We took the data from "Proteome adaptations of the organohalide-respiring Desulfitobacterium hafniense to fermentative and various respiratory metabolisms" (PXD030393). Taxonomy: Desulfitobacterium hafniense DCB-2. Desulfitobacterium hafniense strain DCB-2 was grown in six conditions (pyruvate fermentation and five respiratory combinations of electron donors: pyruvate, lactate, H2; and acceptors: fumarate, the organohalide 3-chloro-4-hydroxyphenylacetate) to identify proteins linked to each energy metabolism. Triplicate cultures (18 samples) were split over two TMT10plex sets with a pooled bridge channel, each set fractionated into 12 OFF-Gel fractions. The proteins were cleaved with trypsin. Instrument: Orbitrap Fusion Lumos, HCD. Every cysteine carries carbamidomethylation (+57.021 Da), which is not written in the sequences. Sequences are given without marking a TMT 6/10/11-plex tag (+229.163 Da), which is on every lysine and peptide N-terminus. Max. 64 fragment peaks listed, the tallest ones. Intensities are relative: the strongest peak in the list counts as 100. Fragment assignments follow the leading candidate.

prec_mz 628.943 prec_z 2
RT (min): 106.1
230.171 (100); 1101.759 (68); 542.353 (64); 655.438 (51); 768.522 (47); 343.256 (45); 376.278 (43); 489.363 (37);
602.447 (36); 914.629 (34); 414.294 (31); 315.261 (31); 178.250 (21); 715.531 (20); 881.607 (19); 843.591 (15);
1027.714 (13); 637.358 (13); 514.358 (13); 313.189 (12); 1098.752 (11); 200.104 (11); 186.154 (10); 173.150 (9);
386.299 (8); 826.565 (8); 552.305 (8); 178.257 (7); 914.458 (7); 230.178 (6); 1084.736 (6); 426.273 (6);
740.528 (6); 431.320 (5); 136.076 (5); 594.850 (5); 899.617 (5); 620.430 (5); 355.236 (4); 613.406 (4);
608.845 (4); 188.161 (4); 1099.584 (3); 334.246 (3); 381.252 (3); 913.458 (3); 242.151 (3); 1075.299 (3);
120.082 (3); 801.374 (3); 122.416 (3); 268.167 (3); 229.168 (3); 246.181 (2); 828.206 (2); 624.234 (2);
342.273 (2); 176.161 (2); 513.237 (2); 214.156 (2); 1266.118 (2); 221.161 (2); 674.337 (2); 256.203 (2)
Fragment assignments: 376.278 [y1 +K], 489.363 [y2 +I], 602.447 [y3 +L], 715.531 [y4 +L], 843.591 [y5 +Q], 914.629 [y6 +A], 343.256 [b1 +L], 414.294 [b2 +A], 542.353 [b3 +Q], 655.438 [b4 +L], 768.522 [b5 +L], 881.607 [b6 +I], 826.565 [y5-NH3], 315.261 [a1], 386.299 [a2], 514.358 [a3], 740.528 [a5], 620.430 [precursor-NH3++], 200.104 [AQ internal], 214.156 [QL-CO internal], 242.151 [QL internal], 313.189 [AQL internal], 355.236 [QLL internal], 426.273 [AQLL internal], 230.171 [intact tag]
Likeliest peptide: LAQLLIK
Probability correct: 99%
Mods: only the fixed ones
Formula: C54[13C]8H111N11[15N]2O13
Backbone bonds with an ion: 6 of 6
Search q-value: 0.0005
Source protein: Transcriptional regulator, Crp/Fnr family (Dhaf_3158, B8G1C8)
Observed mass: 1255.871 Da
Order taken from the database: none